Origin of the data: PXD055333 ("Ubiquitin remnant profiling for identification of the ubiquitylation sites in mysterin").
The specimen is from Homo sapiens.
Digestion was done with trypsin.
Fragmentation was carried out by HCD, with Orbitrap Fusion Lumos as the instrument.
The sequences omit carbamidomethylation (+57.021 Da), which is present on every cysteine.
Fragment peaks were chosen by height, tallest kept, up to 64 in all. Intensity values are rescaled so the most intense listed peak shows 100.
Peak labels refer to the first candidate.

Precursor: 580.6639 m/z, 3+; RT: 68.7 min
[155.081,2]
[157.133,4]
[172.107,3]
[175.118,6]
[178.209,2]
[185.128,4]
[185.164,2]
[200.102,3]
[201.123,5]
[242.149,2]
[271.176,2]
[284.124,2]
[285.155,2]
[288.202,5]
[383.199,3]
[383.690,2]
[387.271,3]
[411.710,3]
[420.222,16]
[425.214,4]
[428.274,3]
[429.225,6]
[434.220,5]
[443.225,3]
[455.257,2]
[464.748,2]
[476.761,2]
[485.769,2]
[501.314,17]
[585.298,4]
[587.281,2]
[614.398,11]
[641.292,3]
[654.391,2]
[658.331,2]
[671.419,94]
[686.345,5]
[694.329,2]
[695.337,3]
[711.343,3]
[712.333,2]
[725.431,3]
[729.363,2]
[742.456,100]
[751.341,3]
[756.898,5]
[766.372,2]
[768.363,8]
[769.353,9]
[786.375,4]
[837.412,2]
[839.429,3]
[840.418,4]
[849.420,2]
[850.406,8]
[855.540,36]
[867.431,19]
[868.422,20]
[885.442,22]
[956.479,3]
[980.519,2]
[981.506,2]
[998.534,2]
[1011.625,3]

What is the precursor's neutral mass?
Multiplying (m/z − 1.00728) by 3 gives a neutral mass of 1738.970 Da.

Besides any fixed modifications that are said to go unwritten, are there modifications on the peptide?
Yes. To be listed: a diglycine remnant of ubiquitin on K4.

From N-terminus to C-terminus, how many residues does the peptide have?
16 residues.

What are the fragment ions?
y1 = 175.118, y2 = 288.202, y3 = 387.271, y4 = 501.314, y5 = 614.398, y6 = 671.419, y7 = 742.456, y8 = 855.540, y8(2+) = 428.274, y10 = 1011.625, b2 = 200.102, b7 = 786.375, b8 = 885.442, b8(2+) = 443.225, b9 = 998.534, y2-NH3 = 271.176, y6-NH3 = 654.391, y7-NH3 = 725.431, b3-NH3 = 284.124, b5-NH3 = 641.292, b6-H2O = 711.343, b7-H2O = 768.363, b7-NH3 = 769.353, b8-H2O = 867.431, b8-NH3 = 868.422, b8-H2O(2+) = 434.220, b9-H2O = 980.519, b9-NH3 = 981.506, a2 = 172.107, IA-CO internal = 157.133, IA internal = 185.128, IAG internal = 242.149, GLN internal = 285.155

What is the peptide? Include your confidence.
QATK[GG]DAGVIAGLNVLR
Certainty: confident, 99%

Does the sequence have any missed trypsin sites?
None.

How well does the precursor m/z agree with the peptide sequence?
The expected m/z is 580.6636, making the error +0.5 ppm.